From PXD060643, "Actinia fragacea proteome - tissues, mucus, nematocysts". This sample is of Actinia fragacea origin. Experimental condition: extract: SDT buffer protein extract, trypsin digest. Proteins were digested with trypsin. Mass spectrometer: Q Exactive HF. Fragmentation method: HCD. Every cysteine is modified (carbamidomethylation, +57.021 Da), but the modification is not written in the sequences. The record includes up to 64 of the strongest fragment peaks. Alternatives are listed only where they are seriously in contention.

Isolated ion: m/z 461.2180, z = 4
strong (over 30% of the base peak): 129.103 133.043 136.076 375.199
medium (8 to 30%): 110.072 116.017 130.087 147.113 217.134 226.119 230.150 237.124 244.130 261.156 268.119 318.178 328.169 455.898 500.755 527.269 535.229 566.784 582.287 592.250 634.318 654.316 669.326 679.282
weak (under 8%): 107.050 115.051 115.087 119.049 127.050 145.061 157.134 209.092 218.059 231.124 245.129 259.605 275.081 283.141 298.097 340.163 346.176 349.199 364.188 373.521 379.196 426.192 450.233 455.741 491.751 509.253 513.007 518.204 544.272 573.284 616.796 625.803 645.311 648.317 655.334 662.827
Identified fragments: y1 = 147.113; y2 = 261.156; y3 = 318.178; y4 = 375.199; y5 = 535.229; y5^2 = 268.119; y6 = 592.250; y7 = 679.282; b2 = 230.150; b5 = 655.334; b5^2 = 328.169; b7^2 = 450.233; b8^2 = 500.755; b9^2 = 582.287; b10^2 = 625.803; b11^2 = 654.316; y1-H2O = 129.103; y1-NH3 = 130.087; y2-NH3 = 244.130; y5-NH3 = 518.204; y5-NH3^2 = 259.605; b3-H2O = 349.199; b8-H2O^2 = 491.751; b9-H2O^2 = 573.284; b10-H2O^2 = 616.796; b11-H2O^2 = 645.311; int GG = 115.051; int SG-H2O = 127.050; int SG = 145.061; int PF-CO = 217.134; int GC = 218.059; int PF = 245.129; int GCG = 275.081; int HC = 298.097; int PFT = 346.176; int KHC = 426.192; imm H = 110.072; imm C(cam) = 133.043; imm Y = 136.076
Candidate sequences:
  TKHCKPFTYSGCGGNK 99%
Modifications: only the fixed ones
Formula: C78H120N24O24S2
Matched intensity: 75%
Observed mass: 1840.843 Da
Specificity: one end was not made by the enzyme